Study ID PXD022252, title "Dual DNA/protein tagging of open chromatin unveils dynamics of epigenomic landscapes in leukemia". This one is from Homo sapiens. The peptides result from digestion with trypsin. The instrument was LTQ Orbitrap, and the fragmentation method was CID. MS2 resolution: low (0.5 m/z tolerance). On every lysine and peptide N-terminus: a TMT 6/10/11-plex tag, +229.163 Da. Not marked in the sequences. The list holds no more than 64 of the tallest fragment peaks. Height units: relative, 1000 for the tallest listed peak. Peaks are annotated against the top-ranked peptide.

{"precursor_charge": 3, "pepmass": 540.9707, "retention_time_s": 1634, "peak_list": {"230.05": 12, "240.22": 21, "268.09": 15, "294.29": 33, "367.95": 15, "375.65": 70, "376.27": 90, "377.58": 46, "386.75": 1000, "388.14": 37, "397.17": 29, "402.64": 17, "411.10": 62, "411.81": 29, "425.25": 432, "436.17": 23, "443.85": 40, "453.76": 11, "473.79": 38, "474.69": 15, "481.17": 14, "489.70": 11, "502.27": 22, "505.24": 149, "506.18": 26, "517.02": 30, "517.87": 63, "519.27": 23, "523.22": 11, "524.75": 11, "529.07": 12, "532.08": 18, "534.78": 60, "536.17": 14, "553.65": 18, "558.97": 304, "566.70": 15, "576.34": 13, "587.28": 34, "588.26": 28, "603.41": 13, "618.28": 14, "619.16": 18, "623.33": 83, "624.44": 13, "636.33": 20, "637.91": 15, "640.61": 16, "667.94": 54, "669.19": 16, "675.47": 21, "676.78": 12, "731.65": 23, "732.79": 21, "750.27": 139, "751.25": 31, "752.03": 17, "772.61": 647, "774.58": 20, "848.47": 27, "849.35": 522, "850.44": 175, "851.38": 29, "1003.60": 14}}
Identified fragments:
ion	m/z
y1 +K	376.27
y2 +E	505.24
y4 +GI	675.47
y5 +P	772.61
y5²⁺	386.75
y6²⁺ +V	436.17
b4	750.27
b5 +V	849.35
b5²⁺	425.25
b6²⁺ +P	473.79
b7²⁺ +G	502.27
b8²⁺ +I	558.97
b9²⁺ +E	623.33
y2 iso1	506.18
b4 iso1	751.25
b5 iso1	850.44
Assignment: DYQNVPGIEK - 0.99
Formula: C67[13C]8H119N15[15N]2O22
Precursor mass error: -1.4 ppm
Explained intensity: 76%
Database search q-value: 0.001
Source protein: Small ribosomal subunit protein uS15m (MRPS15, P82914)
Residues: 75-84
Species: Homo sapiens
Precursor neutral mass: 1619.890 Da
Order not fixed by the main ion series: D1-N4